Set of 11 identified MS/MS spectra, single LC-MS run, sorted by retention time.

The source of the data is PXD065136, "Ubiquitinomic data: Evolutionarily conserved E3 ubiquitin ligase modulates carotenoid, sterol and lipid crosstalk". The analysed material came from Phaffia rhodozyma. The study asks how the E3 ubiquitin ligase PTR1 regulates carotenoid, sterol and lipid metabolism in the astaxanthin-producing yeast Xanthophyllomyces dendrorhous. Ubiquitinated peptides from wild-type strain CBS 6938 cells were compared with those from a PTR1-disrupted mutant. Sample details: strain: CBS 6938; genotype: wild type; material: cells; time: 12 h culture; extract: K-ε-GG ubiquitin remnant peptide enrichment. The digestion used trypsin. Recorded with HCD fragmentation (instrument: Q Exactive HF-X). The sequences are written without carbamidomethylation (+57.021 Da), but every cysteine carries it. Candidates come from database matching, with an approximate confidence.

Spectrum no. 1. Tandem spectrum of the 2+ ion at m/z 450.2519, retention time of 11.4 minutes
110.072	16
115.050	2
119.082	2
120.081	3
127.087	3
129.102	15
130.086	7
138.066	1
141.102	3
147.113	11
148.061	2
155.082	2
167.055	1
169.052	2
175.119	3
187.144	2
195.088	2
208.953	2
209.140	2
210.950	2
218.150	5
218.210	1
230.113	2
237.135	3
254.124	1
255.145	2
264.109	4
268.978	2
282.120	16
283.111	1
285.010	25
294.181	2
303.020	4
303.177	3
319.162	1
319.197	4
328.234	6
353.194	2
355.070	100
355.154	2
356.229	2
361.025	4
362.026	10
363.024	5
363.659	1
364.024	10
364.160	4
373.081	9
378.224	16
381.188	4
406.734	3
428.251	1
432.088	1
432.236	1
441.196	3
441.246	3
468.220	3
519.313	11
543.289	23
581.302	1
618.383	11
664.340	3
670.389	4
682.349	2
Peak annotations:
- 378.224: y7++
- 110.072: H immonium
- 282.120: b3
- 129.102: y1-H2O
- 147.113: y1
- 519.313: y5
- 618.383: y6
- 130.086: y1-NH3
- 218.150: y2
- 381.188: b4
- 264.109: b3-H2O
- 319.197: y3
- 406.734: y8++
- 664.340: b7-H2O
- 441.246: parent-H2O++
- 468.220: b5
- 353.194: a4
- 682.349: b7
- 254.124: a3
- 581.302: b6
Rank 1: SGHVSLTAK
Reliability: 99%
Monoisotopic mass: 898.4872 Da
Intensity explained: 34%
Bonds covered: 8 of 8
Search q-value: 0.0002
Source protein: Zinc finger, CCCH-type (A0A0F7SL18)

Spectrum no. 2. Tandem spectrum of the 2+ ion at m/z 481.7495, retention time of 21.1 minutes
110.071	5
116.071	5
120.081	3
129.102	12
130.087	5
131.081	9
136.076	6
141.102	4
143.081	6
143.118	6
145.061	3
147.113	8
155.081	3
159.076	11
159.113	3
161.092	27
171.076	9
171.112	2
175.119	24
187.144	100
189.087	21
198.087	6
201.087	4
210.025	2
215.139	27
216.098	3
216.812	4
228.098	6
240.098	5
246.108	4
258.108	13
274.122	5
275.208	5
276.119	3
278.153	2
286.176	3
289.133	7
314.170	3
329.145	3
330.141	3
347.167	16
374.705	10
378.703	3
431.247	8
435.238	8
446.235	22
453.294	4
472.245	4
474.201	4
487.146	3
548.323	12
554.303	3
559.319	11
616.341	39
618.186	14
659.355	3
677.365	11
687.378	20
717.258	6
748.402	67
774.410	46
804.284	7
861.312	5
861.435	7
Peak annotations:
- 774.410: y8
- 161.092: a2
- 175.119: y1
- 446.235: y4
- 189.087: b2
- 687.378: y7
- 347.167: y3
- 258.108: b3-H2O
- 559.319: y5
- 171.076: b2-H2O
- 861.435: y9
- 228.098: int(SSA-H2O)
- 198.087: int(SAG-H2O)
- 246.108: int(SSA)
- 216.098: int(SAG)
- 330.141: y3-NH3
- 378.703: y8-H2O++
- 329.145: b4-H2O
- 276.119: b3
Rank 1: TSSAGLVGDR
Reliability: 99%
Monoisotopic mass: 961.4829 Da
Intensity explained: 34%
Bonds covered: 7 of 9
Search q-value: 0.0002
Source protein: non-specific serine/threonine protein kinase (A0A0F7SMH2)
Likely co-fragmented peptide: TLAELCKK [z=2] - y1 147.113, b2 215.139, y2 275.208, b3 286.176, y3 435.238, y4 548.323, y5 677.365, y6 748.402

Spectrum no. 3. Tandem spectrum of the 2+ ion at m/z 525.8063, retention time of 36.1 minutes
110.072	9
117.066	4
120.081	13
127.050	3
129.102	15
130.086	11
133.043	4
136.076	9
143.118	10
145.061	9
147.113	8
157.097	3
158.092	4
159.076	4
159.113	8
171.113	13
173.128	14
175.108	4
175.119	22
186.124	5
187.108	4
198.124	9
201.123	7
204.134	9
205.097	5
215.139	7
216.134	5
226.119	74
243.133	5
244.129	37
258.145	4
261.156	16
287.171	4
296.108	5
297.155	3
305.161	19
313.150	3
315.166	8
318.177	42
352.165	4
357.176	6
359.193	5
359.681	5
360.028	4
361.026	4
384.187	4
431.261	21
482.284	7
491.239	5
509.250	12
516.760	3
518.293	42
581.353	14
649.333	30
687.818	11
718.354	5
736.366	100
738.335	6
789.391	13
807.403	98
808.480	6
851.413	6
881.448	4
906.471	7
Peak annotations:
- 175.119: y1
- 581.353: y5
- 110.072: H immonium
- 215.139: a2
- 482.284: y4
- 357.176: b3
- 808.480: y7
- 243.133: b2
- 158.092: y1-NH3
Rank 1: LENIVAVHR
Reliability: 90%
Monoisotopic mass: 1049.5982 Da
Intensity explained: 9%
Bonds covered: 5 of 8
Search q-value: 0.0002
Source protein: Ammonium-dependent carbamoyl phosphate synthetase (A0A0F7ST74)
Likely co-fragmented peptide: GSVASMSLGGGK [z=2] - b2 145.061, y1 147.113, y2 204.134, b3 244.129, y3 261.156, b4 315.166, y4 318.177, y5 431.261, y6 518.293, y7 649.333, y8 736.366, y9 807.403, y10 906.471

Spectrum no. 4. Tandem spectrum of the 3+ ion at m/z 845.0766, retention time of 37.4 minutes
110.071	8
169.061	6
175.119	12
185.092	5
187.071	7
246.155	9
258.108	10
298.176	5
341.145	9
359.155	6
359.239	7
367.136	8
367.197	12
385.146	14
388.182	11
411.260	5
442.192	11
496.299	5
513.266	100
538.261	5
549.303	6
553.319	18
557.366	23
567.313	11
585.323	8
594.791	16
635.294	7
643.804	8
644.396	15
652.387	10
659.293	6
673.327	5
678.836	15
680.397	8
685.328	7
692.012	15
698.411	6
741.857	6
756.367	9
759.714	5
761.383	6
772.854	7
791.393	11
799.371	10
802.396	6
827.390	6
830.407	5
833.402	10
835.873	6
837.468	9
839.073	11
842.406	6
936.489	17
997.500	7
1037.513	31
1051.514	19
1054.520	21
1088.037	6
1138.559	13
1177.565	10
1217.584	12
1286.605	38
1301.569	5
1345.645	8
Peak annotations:
- 1037.513: y18++
- 1051.514: y9
- 936.489: y8
- 594.791: y10++
- 678.836: y12++
- 1138.559: y20++
- 175.119: y1
- 442.192: b5-H2O
- 839.073: parent-H2O+++
- 799.371: b15++
- 258.108: b3
- 1177.565: b11
- 341.145: b4-H2O
- 110.071: H immonium
- 1345.645: b13
- 187.071: b2
- 359.155: b4
- 169.061: b2-H2O
- 842.406: y15++
- 1088.037: y19++
- 741.857: b14++
- 673.327: b13++
Rank 1: [Acetyl]-SGATTPHRPTEPAHDGQQALYTR
Reliability: 90%
Monoisotopic mass: 2532.2106 Da
Intensity explained: 33%
Bonds covered: 10 of 22
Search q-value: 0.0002
Source protein: Phosphotransferase (A0A0F7SS58)

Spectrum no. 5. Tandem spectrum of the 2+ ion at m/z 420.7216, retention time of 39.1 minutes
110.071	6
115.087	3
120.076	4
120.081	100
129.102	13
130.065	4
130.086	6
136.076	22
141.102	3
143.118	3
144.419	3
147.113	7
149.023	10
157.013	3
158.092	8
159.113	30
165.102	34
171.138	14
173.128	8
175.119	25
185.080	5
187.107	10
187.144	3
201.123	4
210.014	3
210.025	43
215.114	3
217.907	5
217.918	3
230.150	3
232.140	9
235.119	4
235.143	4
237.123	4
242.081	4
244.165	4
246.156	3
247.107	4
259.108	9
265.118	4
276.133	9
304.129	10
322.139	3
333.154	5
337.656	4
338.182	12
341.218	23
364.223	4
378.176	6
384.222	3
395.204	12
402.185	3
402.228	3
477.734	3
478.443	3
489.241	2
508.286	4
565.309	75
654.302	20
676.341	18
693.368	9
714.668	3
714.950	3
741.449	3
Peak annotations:
- 120.081: F immonium
- 565.309: y5
- 175.119: y1
- 136.076: Y immonium
- 676.341: y6-NH3
- 395.204: y3
- 232.140: y2
- 276.133: b2
- 693.368: y6
- 259.108: b2-NH3
- 158.092: y1-NH3
- 378.176: y3-NH3
- 333.154: b3
- 508.286: y4
- 215.114: y2-NH3
Rank 1: FQGIYGR
Reliability: 99%
Monoisotopic mass: 839.4290 Da
Intensity explained: 47%
Bonds covered: 6 of 6
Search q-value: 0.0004
Source protein: Phosphatidate cytidylyltransferase, mitochondrial (A0A0F7SSZ8)

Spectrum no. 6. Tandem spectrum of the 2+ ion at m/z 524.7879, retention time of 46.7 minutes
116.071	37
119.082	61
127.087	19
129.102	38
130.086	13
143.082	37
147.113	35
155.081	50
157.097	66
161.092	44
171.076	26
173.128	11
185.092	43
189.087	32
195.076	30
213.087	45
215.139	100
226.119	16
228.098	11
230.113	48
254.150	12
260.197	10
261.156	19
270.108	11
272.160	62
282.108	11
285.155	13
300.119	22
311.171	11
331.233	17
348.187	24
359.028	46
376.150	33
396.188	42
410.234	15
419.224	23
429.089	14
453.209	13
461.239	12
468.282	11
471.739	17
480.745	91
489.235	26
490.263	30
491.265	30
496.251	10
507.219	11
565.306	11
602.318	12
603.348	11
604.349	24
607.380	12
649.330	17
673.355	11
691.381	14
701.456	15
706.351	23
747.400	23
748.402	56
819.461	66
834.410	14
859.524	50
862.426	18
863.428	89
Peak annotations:
- 819.461: y7
- 230.113: b2
- 213.087: b2-NH3
- 129.102: y1-H2O
- 147.113: y1
- 331.233: y3
- 410.234: y7++
- 130.086: y1-NH3
- 607.380: y5
Rank 1: TQPDYILAK
Reliability: 90%
Monoisotopic mass: 1047.5601 Da
Intensity explained: 15%
Bonds covered: 4 of 8
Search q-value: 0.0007
Source protein: Uncharacterized protein (A0A0F7SL28)

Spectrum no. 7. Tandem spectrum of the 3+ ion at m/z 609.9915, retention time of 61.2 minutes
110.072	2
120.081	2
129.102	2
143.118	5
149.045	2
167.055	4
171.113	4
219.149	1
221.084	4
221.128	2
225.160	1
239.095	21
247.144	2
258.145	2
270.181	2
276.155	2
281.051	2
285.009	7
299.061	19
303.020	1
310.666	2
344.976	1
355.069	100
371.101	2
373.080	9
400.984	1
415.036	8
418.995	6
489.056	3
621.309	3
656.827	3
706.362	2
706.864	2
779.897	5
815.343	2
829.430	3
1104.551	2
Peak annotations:
- 779.897: y14++
- 143.118: a2
- 171.113: b2
- 829.430: y15++
- 656.827: y12++
- 621.309: y11++
- 270.181: b3
- 120.081: F immonium
- 276.155: y2
- 258.145: y2-H2O
- 129.102: y1-H2O
- 706.864: y13++ isotope
- 706.362: y13++
- 110.072: H immonium
- 1104.551: y10
Rank 1: GLVFVAHGLSQAEKDEK
Reliability: 90%
Monoisotopic mass: 1826.9527 Da
Intensity explained: 17%
Bonds covered: 7 of 16
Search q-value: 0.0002
Source protein: rRNA processing protein Rrp5 (A0A0F7SEG1)

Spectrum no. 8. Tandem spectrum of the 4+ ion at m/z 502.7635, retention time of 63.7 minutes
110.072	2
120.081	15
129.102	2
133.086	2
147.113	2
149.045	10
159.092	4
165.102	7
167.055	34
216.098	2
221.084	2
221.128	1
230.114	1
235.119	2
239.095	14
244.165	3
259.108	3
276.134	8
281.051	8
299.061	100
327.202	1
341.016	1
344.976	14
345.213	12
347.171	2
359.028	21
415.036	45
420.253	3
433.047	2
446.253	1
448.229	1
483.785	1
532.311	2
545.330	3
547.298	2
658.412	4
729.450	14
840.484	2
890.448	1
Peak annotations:
- 159.092: W immonium
- 244.165: y2
- 532.311: y9++
- 216.098: b2
- 110.072: H immonium
- 129.102: y1-H2O
- 147.113: y1
- 483.785: y8++
Rank 1: SQTQQWWPHVLVHHPK
Reliability: 90%
Monoisotopic mass: 2007.0227 Da
Intensity explained: 5%
Bonds covered: 5 of 15
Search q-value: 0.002
Source protein: Nuclear movement protein nudC (A0A0F7SVX8)

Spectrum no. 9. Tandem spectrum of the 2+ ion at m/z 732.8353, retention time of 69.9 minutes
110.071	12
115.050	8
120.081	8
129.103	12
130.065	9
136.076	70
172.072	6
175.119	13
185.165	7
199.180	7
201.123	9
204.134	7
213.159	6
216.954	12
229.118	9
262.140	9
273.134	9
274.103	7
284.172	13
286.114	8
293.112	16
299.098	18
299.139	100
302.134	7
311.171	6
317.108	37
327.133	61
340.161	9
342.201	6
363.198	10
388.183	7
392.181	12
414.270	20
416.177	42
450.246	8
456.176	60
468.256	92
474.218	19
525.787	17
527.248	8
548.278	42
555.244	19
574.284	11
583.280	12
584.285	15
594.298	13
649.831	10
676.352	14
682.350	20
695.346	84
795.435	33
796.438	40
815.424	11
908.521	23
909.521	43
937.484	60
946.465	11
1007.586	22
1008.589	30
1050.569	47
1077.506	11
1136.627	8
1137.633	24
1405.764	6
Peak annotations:
- 129.103: y1-H2O
- 574.284: y6
- 815.424: y9
- 946.465: y10
- 273.134: a2
- 204.134: y2
Rank 1: NWAM[Oxidation]MGLASGPEGK
Reliability: 85%
Monoisotopic mass: 1463.6537 Da
Intensity explained: 4%
Bonds covered: 4 of 13
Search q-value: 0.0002
Source protein: Ubiquitin-activating enzyme E1 1 (A0A0F7SY68)
Likely co-fragmented peptide: YYEVILVDPSHK [z=2] - y2 284.172, b2 327.133, b3 456.176, y4 468.256, b4 555.244, y5 583.280, y6 682.350, y7 795.435, y8 908.521, y9 1007.586, y10 1136.627

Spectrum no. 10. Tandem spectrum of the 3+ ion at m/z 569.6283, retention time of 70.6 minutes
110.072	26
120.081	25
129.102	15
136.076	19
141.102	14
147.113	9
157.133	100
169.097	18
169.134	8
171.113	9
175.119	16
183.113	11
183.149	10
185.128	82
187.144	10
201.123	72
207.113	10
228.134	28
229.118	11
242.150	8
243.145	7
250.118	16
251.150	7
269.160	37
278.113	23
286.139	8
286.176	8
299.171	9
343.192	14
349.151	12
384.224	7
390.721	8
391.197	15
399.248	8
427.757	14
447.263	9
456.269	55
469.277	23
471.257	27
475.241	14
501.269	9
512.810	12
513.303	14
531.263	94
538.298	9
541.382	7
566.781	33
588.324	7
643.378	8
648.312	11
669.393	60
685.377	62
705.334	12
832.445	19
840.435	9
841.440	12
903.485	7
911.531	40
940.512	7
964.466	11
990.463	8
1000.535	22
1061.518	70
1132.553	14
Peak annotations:
- 157.133: a2
- 531.263: y8++
- 185.128: b2
- 1061.518: y8
- 566.781: y9++
- 120.081: F immonium
- 136.076: Y immonium
- 129.102: y1-H2O
- 391.197: int(LNY)
- 1132.553: y9
- 705.334: y11++
- 349.151: int(NYA)
- 648.312: y10++
- 964.466: y7
- 501.269: y4
- 299.171: int(ALN)
- 147.113: y1
Rank 1: LALNYAPCFRPQEK
Reliability: 99%
Monoisotopic mass: 1705.8610 Da
Intensity explained: 39%
Bonds covered: 8 of 13
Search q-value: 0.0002
Source protein: Branched-chain-amino-acid aminotransferase (A0A0F7SPC9)

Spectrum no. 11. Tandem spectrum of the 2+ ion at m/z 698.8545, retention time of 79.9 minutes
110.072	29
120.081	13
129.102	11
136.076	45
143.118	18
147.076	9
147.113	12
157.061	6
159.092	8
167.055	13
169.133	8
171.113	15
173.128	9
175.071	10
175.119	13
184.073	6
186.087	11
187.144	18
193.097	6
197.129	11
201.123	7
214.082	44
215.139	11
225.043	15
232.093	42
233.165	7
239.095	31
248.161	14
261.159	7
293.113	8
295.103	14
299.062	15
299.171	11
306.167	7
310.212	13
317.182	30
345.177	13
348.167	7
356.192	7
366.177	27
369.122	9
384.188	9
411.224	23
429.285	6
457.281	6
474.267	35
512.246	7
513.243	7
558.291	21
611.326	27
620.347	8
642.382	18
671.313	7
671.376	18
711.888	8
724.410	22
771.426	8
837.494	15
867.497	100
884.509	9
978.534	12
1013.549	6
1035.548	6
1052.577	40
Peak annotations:
- 136.076: Y immonium
- 642.382: y6
- 147.113: y1
- 129.102: y1-H2O
- 884.509: y8
- 771.426: y7
- 201.123: y2-NH3
- 193.097: a2
- 1013.549: y9
Rank 1: YGYEIEPVDLAK
Reliability: 90%
Monoisotopic mass: 1395.6922 Da
Intensity explained: 12%
Bonds covered: 5 of 11
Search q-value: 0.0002
Source protein: Proteasome subunit alpha type (A0A0F7SXI5)
Likely co-fragmented peptide: SSGLGQPVLFYTK [z=2] - b2 175.071, b3 232.093, y2 248.161, b4 345.177, y3 411.224, y4 558.291, y5 671.376, y7 867.497, y9 1052.577